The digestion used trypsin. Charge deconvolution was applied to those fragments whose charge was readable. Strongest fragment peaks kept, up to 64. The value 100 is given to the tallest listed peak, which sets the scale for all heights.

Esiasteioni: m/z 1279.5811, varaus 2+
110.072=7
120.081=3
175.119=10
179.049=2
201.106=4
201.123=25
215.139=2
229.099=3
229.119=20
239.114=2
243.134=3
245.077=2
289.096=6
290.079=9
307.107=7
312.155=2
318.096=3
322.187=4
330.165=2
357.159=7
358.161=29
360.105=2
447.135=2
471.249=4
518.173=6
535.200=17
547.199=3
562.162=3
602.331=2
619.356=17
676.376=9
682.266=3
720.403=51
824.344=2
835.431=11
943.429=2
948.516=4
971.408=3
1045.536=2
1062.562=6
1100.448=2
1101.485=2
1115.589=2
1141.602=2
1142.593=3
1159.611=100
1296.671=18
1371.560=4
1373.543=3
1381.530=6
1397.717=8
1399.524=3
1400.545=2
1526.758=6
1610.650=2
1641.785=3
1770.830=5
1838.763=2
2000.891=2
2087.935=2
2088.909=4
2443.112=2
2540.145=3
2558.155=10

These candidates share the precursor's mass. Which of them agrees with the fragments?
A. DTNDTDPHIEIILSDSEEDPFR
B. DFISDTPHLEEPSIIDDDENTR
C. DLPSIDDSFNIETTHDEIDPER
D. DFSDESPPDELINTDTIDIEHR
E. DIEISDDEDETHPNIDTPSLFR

E: DIEISDDEDETHPNIDTPSLFR.

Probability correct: 99%
Matched peaks: 110.07 [imm. H], 120.08 [imm. F], 175.12 [y_1], 201.12 [a_2], 215.14 [internal-IE-CO], 229.12 [b_2], 239.11 [internal-TH], 243.13 [internal-IE], 245.08 [internal-DE], 318.10 [internal-SDD], 322.19 [y_2], 330.17 [a_3], 358.16 [b_3], 360.11 [internal-DDE], 447.14 [internal-SDDE], 471.25 [b_4], 602.33 [y_5-NH3], 619.36 [y_5], 720.40 [y_6], 835.43 [y_7], 943.43 [y_16++], 948.52 [y_8], 1045.54 [y_9-NH3], 1062.56 [y_9], 1141.60 [y_10-H2O], 1142.59 [y_10-NH3], 1159.61 [y_10], 1296.67 [y_11], 1381.53 [b_12-H2O], 1397.72 [y_12], 1526.76 [y_13], 1610.65 [b_14], 1641.79 [y_14], 1770.83 [y_15], 1838.76 [b_16], 2000.89 [y_17], 2443.11 [y_21], 2558.16 [p]